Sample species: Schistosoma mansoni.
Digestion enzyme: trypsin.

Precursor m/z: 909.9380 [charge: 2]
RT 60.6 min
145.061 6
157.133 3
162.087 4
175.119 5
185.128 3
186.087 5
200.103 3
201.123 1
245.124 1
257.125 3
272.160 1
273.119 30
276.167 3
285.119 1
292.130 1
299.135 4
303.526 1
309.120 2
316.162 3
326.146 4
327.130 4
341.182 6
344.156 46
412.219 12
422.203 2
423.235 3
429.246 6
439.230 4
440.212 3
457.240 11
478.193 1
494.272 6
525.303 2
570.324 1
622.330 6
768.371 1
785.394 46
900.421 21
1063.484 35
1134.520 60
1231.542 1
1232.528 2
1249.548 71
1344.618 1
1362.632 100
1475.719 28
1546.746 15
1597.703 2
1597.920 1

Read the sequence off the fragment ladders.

The precursor has m/z 909.9380 and charge 2+, which gives a neutral mass of 1817.861 Da.

We read the y series from the C-terminus, starting from water plus a proton (19.018):
y1 175.119: +156.101 = R
y2 276.167: +101.048 = T
y3 423.235: +147.068 = F
y4 494.272: +71.037 = A
y5 622.330: +128.058 = Q
y6 785.394: +163.064 = Y
y7 900.421: +115.027 = D
y8 1063.484: +163.063 = Y
y9 1134.520: +71.036 = A
y10 1249.548: +115.028 = D
y11 1362.632: +113.084 = L/I
y12 1475.719: +113.087 = L/I
y13 1546.746: +71.027 = A
Last y -> MH+ (whole peptide): 272.12 = a gap that this step does not resolve

We read the b series from the N-terminus, starting from a proton (1.007):
b2 145.061: +144.054 = a gap consistent with G + S
b3 273.119: +128.058 = Q
b4 344.156: +71.037 = A
b5 457.240: +113.084 = L/I
b6 570.324: +113.084 = L/I

Partial sequence: <144.054>QALLDAYDYQAFTR. Any L could be I.

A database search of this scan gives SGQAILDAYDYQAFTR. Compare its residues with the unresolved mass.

Gap 144.054 -> SG (144.053)
The peptide's calculated mass is 1817.858 Da.

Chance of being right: 0.99
Ion assignments:
145.061,b2
157.133,AI-CO internal
175.119,y1
185.128,AI internal
186.087,GQ internal
200.103,QA internal
245.124,a3
257.125,GQA internal
273.119,b3
276.167,y2
292.130,YQ internal
316.162,a4
326.146,b4-H2O
327.130,b4-NH3
344.156,b4
423.235,y3
429.246,a5
439.230,b5-H2O
440.212,b5-NH3
457.240,b5
478.193,DYQA internal
494.272,y4
570.324,b6
622.330,y5
768.371,y6-NH3
785.394,y6
900.421,y7
1063.484,y8
1134.520,y9
1231.542,y10-H2O
1232.528,y10-NH3
1249.548,y10
1344.618,y11-H2O
1362.632,y11
1475.719,y12
1546.746,y13